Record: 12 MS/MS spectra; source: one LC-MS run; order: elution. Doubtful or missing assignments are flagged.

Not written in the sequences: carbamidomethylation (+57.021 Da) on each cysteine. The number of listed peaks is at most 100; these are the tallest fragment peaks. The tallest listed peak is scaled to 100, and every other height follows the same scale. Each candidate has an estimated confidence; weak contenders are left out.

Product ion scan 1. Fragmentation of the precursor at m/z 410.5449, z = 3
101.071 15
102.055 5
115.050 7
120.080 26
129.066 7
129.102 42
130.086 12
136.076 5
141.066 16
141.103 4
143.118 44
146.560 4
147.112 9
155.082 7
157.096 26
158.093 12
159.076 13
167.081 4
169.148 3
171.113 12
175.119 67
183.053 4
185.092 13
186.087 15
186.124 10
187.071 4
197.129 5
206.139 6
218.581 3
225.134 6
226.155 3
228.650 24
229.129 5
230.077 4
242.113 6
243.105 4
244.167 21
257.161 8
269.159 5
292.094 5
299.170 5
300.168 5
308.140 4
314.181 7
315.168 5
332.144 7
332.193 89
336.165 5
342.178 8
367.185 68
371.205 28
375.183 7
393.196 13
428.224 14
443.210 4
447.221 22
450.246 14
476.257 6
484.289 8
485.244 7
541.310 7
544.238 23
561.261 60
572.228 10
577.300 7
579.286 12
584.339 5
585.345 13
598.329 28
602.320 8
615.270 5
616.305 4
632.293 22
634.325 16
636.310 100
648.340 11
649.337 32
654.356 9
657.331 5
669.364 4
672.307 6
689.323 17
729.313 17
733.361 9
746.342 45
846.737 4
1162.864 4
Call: GKGGALGGAND[+14.0157]E[+14.0157]R, probability 50% / GKGGALGGANDE[+14.0157]R[+14.0157], probability 35%
The peaks do not settle the modification site.
Fragment matches (first sequence): 158.093 [y1-NH3+], 175.119 [y1+], 186.087 [internal GGA], 186.124 [b2+], 225.134 [b3-H2O+], 299.170 [internal GGAL], 300.168 [b4+], 308.140 [y5-NH3++], 314.181 [internal KGGA], 336.165 [y6-H2O++], 371.205 [b5+], 447.221 [y3+], 484.289 [b6+], 485.244 [y10-H2O++], 541.310 [b7+], 544.238 [y4-NH3+], 561.261 [y4+], 598.329 [b8+], 615.270 [y5-NH3+], 632.293 [y5+], 669.364 [b9+], 672.307 [y6-NH3+], 689.323 [y6+], 729.313 [y7-NH3+], 746.342 [y7+]

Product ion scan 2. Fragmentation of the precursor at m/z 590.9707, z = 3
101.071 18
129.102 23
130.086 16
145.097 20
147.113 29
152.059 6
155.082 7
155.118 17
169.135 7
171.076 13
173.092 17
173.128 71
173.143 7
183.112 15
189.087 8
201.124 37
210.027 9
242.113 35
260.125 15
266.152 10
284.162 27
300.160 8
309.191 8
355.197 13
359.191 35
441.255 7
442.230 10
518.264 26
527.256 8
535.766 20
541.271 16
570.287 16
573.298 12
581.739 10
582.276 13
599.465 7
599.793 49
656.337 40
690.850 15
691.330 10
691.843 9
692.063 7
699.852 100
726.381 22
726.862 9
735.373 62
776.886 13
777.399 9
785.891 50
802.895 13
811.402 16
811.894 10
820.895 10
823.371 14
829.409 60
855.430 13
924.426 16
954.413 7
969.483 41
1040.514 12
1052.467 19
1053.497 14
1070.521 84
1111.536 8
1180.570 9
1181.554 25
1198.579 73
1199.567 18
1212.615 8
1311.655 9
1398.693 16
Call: LSTASIQTNERPNPDK, probability 99%
Mods: none
Chemical formula: C73H123N23O28
Calculated monoisotopic mass: 1769.8908 Da
Explained intensity: 78%
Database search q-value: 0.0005
Fragment matches: 101.071 [imm. Q], 129.102 [y1-H2O+], 130.086 [y1-NH3+], 145.097 [internal TA-CO], 147.113 [y1+], 155.082 [internal TA-H2O], 171.076 [internal ST-H2O], 173.092 [internal TA], 173.128 [a2+], 183.112 [b2-H2O+], 189.087 [internal ST], 201.124 [b2+], 242.113 [internal STA-H2O], 260.125 [internal STA], 284.162 [b3-H2O+], 355.197 [b4-H2O+], 359.191 [y3+], 442.230 [b5-H2O+], 527.256 [y9-NH3++], 535.766 [y9++], 570.287 [y5+], 599.793 [y10++], 656.337 [y11++], 690.850 [y12-H2O++], 691.330 [y12-NH3++], 699.852 [y12++], 726.381 [y6+], 726.862 [y13-NH3++], 735.373 [y13++], 776.886 [y14-H2O++], 785.891 [y14++], 820.895 [y15-NH3++], 829.409 [y15++], 855.430 [y7+], 969.483 [y8+], 1053.497 [y9-NH3+], 1070.521 [y9+], 1180.570 [y10-H2O+], 1181.554 [y10-NH3+], 1198.579 [y10+], 1311.655 [y11+], 1398.693 [y12+]

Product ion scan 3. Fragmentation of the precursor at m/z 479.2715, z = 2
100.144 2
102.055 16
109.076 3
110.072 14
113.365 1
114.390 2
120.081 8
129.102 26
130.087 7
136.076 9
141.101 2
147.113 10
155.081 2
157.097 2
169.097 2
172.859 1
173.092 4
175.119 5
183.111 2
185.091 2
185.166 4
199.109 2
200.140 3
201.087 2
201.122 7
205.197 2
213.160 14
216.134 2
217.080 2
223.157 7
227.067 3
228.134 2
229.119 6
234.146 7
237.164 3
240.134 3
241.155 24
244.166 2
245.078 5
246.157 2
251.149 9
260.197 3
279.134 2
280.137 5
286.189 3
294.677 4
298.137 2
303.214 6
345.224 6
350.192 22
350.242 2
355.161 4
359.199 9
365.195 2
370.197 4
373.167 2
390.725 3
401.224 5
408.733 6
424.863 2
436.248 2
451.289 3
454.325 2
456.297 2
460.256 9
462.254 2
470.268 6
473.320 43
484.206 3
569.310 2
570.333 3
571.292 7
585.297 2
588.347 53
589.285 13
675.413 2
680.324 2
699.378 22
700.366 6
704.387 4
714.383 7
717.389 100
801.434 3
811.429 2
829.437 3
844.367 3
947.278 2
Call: [+27.9949]-LVEDGIRK, probability 85%
Mods: formylation on the N-terminus
Chemical formula: C41H72N12O14
Calculated monoisotopic mass: 956.5291 Da
Explained intensity: 66%
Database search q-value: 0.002
Fragment matches: 102.055 [imm. E], 129.102 [y1-H2O+], 130.087 [y1-NH3+], 147.113 [y1+], 201.122 [internal VE-CO], 213.160 [a2+], 217.080 [internal ED-CO], 227.067 [internal ED-H2O], 229.119 [internal VE], 237.164 [y4++], 241.155 [b2+], 245.078 [internal ED], 286.189 [y2-NH3+], 294.677 [y5++], 303.214 [y2+], 350.192 [y6-H2O++], 359.199 [y6++], 370.197 [b3+], 408.733 [y7++], 456.297 [y4-NH3+], 470.268 [precursor-H2O++], 473.320 [y4+], 570.333 [y5-H2O+], 588.347 [y5+], 699.378 [y6-H2O+], 700.366 [y6-NH3+], 717.389 [y6+], 811.429 [b7+]

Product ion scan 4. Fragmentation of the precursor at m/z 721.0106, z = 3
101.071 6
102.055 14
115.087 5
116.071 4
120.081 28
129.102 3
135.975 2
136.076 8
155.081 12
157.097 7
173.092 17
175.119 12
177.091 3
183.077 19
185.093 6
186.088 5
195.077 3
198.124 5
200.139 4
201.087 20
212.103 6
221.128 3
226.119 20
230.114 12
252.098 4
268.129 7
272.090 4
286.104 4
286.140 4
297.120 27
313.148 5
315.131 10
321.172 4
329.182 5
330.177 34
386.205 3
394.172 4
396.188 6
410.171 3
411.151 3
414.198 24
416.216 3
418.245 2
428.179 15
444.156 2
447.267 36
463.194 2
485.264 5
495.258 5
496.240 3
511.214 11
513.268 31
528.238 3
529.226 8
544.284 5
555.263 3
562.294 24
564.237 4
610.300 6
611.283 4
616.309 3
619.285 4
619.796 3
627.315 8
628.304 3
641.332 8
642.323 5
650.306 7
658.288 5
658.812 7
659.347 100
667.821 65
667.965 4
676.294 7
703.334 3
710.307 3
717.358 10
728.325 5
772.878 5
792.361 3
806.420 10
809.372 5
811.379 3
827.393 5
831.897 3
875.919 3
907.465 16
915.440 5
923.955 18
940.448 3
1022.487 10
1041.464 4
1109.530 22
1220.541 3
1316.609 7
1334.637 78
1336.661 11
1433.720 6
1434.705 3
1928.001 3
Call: EANPSTQVPQSDTFPN[+0.9840]GSKR, probability 99%
Mods: deamidation on N16
Chemical formula: C90H141N27O35
Calculated monoisotopic mass: 2160.0083 Da
Explained intensity: 82%
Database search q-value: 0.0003
Fragment matches: 101.071 [imm. Q], 102.055 [a1+], 120.081 [imm. F], 157.097 [internal PS-CO], 173.092 [a2+], 175.119 [y1+], 183.077 [b2-H2O+], 185.093 [internal PS], 186.088 [internal AN], 198.124 [internal PQ-CO], 201.087 [b2+], 212.103 [internal NP], 226.119 [internal PQ], 230.114 [internal TQ], 268.129 [internal PST-H2O], 286.140 [internal PST], 297.120 [b3-H2O+], 313.148 [internal PQS], 315.131 [b3+], 321.172 [y6-H2O++], 329.182 [internal TQV], 330.177 [y6++], 394.172 [b4-H2O+], 414.198 [internal PSTQ], 416.216 [internal STQV], 428.179 [internal PQSD], 447.267 [y4+], 513.268 [internal PSTQV], 529.226 [internal PQSDT], 544.284 [y5-H2O+], 555.263 [y10++], 562.294 [y5+], 610.300 [y11-H2O++], 619.285 [y11++], 641.332 [y6-H2O+], 642.323 [y6-NH3+], 658.812 [y12-H2O++], 659.347 [y6+], 667.821 [y12++], 676.294 [internal PQSDTF], 710.307 [b7-H2O+], 717.358 [y13++], 728.325 [b7+], 772.878 [y14-NH3++], 806.420 [y7+], 809.372 [b8-H2O+], 827.393 [b8+], 831.897 [y15++], 907.465 [y8+], 915.440 [y17-NH3++], 923.955 [y17++], 1022.487 [y9+], 1109.530 [y10+], 1220.541 [y11-NH3+], 1316.609 [y12-H2O+], 1334.637 [y12+], 1433.720 [y13+]

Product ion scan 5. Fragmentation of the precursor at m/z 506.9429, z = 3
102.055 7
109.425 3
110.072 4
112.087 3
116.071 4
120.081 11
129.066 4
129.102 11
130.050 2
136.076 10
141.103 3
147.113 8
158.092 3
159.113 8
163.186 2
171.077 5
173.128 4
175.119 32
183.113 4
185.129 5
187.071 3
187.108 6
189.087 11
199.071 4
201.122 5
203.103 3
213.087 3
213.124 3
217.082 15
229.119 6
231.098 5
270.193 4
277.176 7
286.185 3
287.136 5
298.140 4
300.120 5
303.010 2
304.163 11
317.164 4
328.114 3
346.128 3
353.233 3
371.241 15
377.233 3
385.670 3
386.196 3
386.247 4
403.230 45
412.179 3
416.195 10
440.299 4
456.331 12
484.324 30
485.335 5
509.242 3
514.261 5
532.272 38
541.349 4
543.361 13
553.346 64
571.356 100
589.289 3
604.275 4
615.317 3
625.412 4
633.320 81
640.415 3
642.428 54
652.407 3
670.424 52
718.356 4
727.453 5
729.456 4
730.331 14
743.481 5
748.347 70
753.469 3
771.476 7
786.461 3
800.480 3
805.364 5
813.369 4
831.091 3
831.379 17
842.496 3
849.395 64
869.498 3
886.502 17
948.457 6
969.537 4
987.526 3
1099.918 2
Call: RLTISVTDTEVER, probability 99%
Mods: none
Chemical formula: C63H111N19O24
Calculated monoisotopic mass: 1517.8049 Da
Explained intensity: 83%
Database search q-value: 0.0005
Fragment matches: 102.055 [imm. E], 112.087 [imm. R-NH3], 158.092 [y1-NH3+], 159.113 [internal SV-CO], 173.128 [internal IS-CO], 175.119 [y1+], 183.113 [internal IS-H2O], 187.108 [internal SV], 189.087 [internal TD-CO], 199.071 [internal TD-H2O], 201.122 [internal IS], 203.103 [internal TE-CO], 213.087 [internal TE-H2O], 217.082 [internal TD], 229.119 [internal EV], 231.098 [internal TE], 270.193 [b2+], 277.176 [b5-H2O++], 286.185 [b5++], 287.136 [y2-NH3+], 304.163 [y2+], 317.164 [y5++], 353.233 [b3-H2O+], 371.241 [b3+], 377.233 [b7-H2O++], 403.230 [y3+], 416.195 [y7-H2O++], 456.331 [a4+], 484.324 [b4+], 509.242 [y9-H2O++], 514.261 [y4-H2O+], 532.272 [y4+], 543.361 [a5+], 553.346 [b5-H2O+], 571.356 [b5+], 633.320 [y5+], 642.428 [a6+], 670.424 [b6+], 730.331 [y6-H2O+], 743.481 [a7+], 748.347 [y6+], 753.469 [b7-H2O+], 771.476 [b7+], 831.379 [y7-H2O+], 849.395 [y7+], 886.502 [b8+], 948.457 [y8+], 969.537 [b9-H2O+]

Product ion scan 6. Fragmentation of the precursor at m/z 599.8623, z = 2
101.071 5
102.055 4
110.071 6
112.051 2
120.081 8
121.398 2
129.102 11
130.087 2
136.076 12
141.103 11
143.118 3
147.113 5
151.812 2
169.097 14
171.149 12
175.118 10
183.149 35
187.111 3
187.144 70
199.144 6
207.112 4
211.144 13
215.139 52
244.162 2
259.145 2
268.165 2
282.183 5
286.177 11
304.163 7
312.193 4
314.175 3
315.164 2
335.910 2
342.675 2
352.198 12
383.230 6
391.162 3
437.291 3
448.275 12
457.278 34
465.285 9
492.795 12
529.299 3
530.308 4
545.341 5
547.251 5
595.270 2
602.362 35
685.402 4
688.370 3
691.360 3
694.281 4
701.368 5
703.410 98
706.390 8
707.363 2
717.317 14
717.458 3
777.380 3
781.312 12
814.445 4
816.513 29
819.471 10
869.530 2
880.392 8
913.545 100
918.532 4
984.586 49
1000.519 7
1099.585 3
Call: TIAPITGTIK[+27.9949]R, probability 80% / TIAPITGT[+27.9949]IKR, probability 10%
The peaks do not settle the modification site.
Fragment matches (first sequence): 141.103 [internal AP-CO], 169.097 [internal AP], 175.118 [y1+], 183.149 [internal PI-CO], 187.144 [a2+], 211.144 [internal PI], 215.139 [b2+], 268.165 [b3-H2O+], 282.183 [internal IAP], 286.177 [b3+], 312.193 [internal PIT], 383.230 [b4+], 448.275 [y8-H2O++], 457.278 [y8++], 492.795 [y9++], 545.341 [y4+], 602.362 [y5+], 685.402 [y6-H2O+], 703.410 [y6+], 913.545 [y8+], 984.586 [y9+]

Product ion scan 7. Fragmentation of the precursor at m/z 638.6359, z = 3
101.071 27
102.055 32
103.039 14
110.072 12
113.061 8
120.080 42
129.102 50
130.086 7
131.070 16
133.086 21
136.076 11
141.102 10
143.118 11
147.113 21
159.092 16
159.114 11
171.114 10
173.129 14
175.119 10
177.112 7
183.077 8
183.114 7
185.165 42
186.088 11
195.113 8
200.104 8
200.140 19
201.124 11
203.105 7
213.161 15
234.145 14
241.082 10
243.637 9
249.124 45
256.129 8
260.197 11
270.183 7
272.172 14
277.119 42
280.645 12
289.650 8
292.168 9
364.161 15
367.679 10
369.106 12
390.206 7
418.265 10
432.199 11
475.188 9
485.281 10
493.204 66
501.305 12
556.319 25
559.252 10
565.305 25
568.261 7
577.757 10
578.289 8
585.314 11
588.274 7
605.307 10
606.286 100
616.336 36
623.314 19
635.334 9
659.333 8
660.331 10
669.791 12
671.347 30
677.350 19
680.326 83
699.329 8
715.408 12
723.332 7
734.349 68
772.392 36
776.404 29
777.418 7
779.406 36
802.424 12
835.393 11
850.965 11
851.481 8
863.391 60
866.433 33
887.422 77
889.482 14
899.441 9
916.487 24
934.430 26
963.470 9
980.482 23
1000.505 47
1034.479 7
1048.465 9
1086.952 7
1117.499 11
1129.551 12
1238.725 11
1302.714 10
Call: [+27.9949]-TPHEIQEANSVDM[+15.9949]SALK, probability 60% / T[+27.9949]PHEIQEANSVDM[+15.9949]SALK, probability 10%
The peaks do not settle the modification site.
Fragment matches (first sequence): 101.071 [imm. Q], 102.055 [a1+], 110.072 [imm. H], 129.102 [y1-H2O+], 130.086 [y1-NH3+], 147.113 [y1+], 201.124 [y4-NH3++], 260.197 [y2+], 364.161 [b3+], 367.679 [b6++], 390.206 [y7++], 418.265 [y4+], 432.199 [b7++], 475.188 [b4-H2O+], 493.204 [b4+], 501.305 [y5-CH4SO+], 559.252 [b10-H2O++], 565.305 [y5+], 568.261 [b10++], 588.274 [b5-H2O+], 605.307 [internal PHEIQ], 606.286 [b5+], 616.336 [y6-CH4SO+], 680.326 [y6+], 734.349 [b6+], 779.406 [y7+], 835.393 [y15-H2O++], 863.391 [b7+], 866.433 [y8+], 934.430 [b8+], 980.482 [y9+], 1034.479 [y10-NH3+], 1048.465 [b9+], 1117.499 [b10-H2O+]

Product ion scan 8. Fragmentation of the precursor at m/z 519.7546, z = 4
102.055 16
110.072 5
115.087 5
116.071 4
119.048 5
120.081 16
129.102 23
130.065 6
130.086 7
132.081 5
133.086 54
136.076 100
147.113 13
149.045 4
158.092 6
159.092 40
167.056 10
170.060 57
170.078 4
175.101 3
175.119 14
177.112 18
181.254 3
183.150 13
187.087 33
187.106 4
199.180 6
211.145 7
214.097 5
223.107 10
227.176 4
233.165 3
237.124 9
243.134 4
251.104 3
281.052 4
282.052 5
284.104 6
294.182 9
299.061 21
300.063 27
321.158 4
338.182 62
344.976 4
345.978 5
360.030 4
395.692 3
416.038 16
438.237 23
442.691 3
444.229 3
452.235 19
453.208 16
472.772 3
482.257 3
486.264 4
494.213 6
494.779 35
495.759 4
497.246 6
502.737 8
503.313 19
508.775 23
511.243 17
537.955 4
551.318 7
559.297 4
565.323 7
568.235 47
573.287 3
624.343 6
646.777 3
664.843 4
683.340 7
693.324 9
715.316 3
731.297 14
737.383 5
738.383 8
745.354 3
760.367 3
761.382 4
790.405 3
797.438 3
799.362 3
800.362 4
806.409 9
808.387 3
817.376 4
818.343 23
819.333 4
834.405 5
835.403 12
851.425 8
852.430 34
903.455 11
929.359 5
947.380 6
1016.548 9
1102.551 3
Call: KGTM[+31.9898]KDPIIIESYDDYR, probability 85%
Mods: dioxidation on M4
Chemical formula: C90H142N22O32S
Calculated monoisotopic mass: 2074.9881 Da
Explained intensity: 35%
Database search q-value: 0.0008
Fragment matches: 102.055 [imm. E], 136.076 [imm. Y], 158.092 [y1-NH3+], 175.119 [y1+], 321.158 [y2-NH3+], 338.182 [y2+], 395.692 [b7++], 452.235 [b8++], 453.208 [y3+], 508.775 [b9++], 565.323 [b10++], 568.235 [y4+], 664.843 [b12-NH3++], 683.340 [y11-H2O++], 693.324 [b6+], 731.297 [y5+], 818.343 [y6+], 903.455 [b8+], 929.359 [y7-H2O+], 947.380 [y7+], 1016.548 [b9+]

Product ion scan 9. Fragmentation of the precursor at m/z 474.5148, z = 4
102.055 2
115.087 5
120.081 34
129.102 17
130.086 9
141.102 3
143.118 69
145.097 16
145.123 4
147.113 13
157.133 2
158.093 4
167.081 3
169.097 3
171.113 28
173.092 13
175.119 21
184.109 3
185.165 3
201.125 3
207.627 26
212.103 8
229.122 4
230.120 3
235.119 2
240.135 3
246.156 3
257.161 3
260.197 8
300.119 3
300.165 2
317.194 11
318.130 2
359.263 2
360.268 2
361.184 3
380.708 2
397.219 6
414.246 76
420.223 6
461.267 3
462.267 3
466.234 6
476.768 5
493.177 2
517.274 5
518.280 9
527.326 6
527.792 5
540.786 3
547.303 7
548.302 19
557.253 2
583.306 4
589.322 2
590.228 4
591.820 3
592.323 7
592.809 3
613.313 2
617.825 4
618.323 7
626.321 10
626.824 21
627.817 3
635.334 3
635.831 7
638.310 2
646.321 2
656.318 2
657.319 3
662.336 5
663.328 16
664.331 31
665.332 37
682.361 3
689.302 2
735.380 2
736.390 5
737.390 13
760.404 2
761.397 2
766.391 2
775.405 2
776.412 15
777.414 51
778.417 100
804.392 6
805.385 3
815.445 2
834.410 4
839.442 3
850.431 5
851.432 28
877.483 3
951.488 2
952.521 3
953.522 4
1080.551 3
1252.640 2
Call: TAFK[+14.0157]PHE[+14.0157]LTESVLPAAR, probability 85%
Mods: methylation on K4 and methylation on E7
Chemical formula: C86H139N23O25
Calculated monoisotopic mass: 1894.0312 Da
Explained intensity: 32%
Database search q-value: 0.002
Fragment matches: 102.055 [imm. E], 120.081 [imm. F], 145.097 [a2+], 158.093 [y1-NH3+], 173.092 [b2+], 175.119 [y1+], 207.627 [y4++], 240.135 [internal PAA], 246.156 [y2+], 300.119 [internal TES-H2O], 300.165 [y3-NH3+], 317.194 [y3+], 318.130 [internal TES], 397.219 [y4-NH3+], 414.246 [y4+], 420.223 [b7++], 462.267 [b4+], 476.768 [b8++], 518.280 [b9-H2O++], 527.326 [y5+], 583.306 [b10-NH3++], 591.820 [b10++], 626.321 [b11-H2O++], 626.824 [b11-NH3++], 635.334 [b11++], 839.442 [b7+], 952.521 [b8+], 1252.640 [b11-NH3+]

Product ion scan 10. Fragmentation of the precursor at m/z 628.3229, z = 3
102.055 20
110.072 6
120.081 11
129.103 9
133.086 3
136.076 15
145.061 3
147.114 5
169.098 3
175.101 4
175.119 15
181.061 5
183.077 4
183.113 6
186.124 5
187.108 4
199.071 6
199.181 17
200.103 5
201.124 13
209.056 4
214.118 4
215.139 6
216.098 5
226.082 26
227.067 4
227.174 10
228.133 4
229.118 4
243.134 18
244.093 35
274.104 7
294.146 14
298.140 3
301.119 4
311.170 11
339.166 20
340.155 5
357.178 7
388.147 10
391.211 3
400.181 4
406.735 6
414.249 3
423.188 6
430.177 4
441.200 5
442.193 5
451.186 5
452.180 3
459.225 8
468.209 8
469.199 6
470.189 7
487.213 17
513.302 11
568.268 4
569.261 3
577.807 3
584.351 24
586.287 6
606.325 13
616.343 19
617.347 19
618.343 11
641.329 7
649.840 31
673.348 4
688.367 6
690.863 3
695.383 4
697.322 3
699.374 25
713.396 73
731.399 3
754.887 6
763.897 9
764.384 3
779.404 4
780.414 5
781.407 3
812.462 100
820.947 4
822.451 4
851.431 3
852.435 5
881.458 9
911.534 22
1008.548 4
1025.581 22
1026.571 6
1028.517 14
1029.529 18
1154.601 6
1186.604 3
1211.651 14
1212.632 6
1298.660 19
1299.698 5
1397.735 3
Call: ENLEVSGENVVEAD[-18.0106]LKR, probability 85%
Mods: dehydration on D14
Chemical formula: C79H131N23O30
Calculated monoisotopic mass: 1881.9432 Da
Explained intensity: 62%
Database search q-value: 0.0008
Fragment matches: 102.055 [a1+], 145.061 [internal SG], 169.098 [internal VS-H2O], 175.119 [y1+], 186.124 [internal NV-CO], 187.108 [internal VS], 201.124 [internal EV-CO], 214.118 [internal NV], 215.139 [internal LE-CO], 216.098 [a2+], 226.082 [b2-H2O+], 227.067 [b2-NH3+], 228.133 [internal NL], 229.118 [internal EV], 243.134 [internal LE], 244.093 [b2+], 274.104 [internal SGE], 339.166 [b3-H2O+], 340.155 [b3-NH3+], 357.178 [b3+], 388.147 [internal SGEN], 400.181 [internal GENV], 406.735 [y7++], 468.209 [b4-H2O+], 469.199 [b4-NH3+], 568.268 [b5-NH3+], 577.807 [y10++], 584.351 [y5+], 606.325 [y11++], 641.329 [y12-NH3++], 649.840 [y12++], 690.863 [y13-NH3++], 695.383 [y6-H2O+], 699.374 [y13++], 713.396 [y6+], 754.887 [y14-H2O++], 763.897 [y14++], 812.462 [y7+], 911.534 [y8+], 1008.548 [y9-NH3+], 1025.581 [y9+], 1211.651 [y11+], 1298.660 [y12+], 1397.735 [y13+]

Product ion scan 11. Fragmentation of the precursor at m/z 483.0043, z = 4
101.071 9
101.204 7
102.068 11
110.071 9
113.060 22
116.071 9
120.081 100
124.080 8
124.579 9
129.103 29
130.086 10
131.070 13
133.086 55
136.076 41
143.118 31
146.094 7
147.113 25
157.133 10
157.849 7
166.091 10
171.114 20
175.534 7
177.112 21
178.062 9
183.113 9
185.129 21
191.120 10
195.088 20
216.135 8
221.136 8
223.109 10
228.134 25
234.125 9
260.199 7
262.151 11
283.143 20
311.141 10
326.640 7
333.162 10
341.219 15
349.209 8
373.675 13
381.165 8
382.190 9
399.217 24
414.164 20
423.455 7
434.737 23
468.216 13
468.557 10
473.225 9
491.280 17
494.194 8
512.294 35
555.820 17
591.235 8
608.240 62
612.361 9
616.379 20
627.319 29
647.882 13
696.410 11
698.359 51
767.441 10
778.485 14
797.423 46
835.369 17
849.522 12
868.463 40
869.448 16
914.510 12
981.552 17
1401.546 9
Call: GHPSDNLGGILAVADHLSR, probability 99%
Mods: none
Chemical formula: C82H133N27O27
Calculated monoisotopic mass: 1927.9864 Da
Explained intensity: 38%
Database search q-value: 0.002
Fragment matches: 110.071 [imm. H], 195.088 [b2+], 228.134 [internal LGG], 262.151 [y2+], 341.219 [internal LGGI], 381.165 [b8-NH3++], 399.217 [y7++], 414.164 [internal PSDN], 434.737 [y8++], 491.280 [y9++], 494.194 [b5+], 512.294 [y4+], 608.240 [b6+], 627.319 [y5+], 698.359 [y6+], 797.423 [y7+], 835.369 [b9+], 868.463 [y8+], 869.448 [b18-NH3++], 981.552 [y9+]

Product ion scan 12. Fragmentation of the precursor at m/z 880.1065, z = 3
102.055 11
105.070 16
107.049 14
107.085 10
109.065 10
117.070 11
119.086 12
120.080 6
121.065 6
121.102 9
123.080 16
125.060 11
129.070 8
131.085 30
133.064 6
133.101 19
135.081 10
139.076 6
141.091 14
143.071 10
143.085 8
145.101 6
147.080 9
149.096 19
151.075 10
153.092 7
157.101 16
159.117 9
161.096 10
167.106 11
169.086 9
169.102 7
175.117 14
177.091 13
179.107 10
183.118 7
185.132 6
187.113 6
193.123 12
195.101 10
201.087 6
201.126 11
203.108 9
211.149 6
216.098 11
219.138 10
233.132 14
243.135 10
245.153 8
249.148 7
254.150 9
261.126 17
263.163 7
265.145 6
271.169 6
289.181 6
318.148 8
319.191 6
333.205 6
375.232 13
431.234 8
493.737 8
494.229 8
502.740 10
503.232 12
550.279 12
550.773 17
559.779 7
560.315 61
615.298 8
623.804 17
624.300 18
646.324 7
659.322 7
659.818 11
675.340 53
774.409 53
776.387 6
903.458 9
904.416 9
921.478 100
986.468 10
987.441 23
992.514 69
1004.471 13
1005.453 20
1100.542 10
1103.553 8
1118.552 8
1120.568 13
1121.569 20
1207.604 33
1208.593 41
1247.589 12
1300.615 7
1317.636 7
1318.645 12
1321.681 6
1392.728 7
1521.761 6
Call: M[+15.9949]LGLSQEQTIEALSQ[+0.9840]AFVDGQSLR, probability 90%
Mods: oxidation on M1 and deamidation on Q15
Chemical formula: C112H184N30O41S
Calculated monoisotopic mass: 2637.2956 Da
Explained intensity: 46%
Fragment matches: 102.055 [imm. E], 120.080 [imm. F], 175.117 [y1+], 201.087 [internal EA], 216.098 [internal SQ], 233.132 [a2+], 243.135 [internal IE], 254.150 [b3-CH4SO+], 261.126 [b2+], 318.148 [b3+], 375.232 [y3+], 431.234 [b4+], 560.315 [y5+], 646.324 [b6+], 675.340 [y6+], 774.409 [y7+], 903.458 [y8-H2O+], 921.478 [y8+], 986.468 [b9-H2O+], 987.441 [b9-NH3+], 992.514 [y9+], 1004.471 [b9+], 1100.542 [b10-NH3+], 1103.553 [y10-H2O+], 1121.569 [y10+], 1208.593 [y11+], 1300.615 [b12-NH3+], 1317.636 [b12+], 1321.681 [y12+], 1392.728 [y13+], 1521.761 [y14+]

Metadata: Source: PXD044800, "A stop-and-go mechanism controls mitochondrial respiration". Sample from Saccharomyces cerevisiae. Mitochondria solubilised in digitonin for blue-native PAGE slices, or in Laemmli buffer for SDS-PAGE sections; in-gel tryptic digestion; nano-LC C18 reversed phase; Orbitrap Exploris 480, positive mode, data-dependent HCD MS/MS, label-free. The sample: material: mitochondria. The proteins underwent trypsin digestion. The instrument in this experiment was Orbitrap Exploris 480.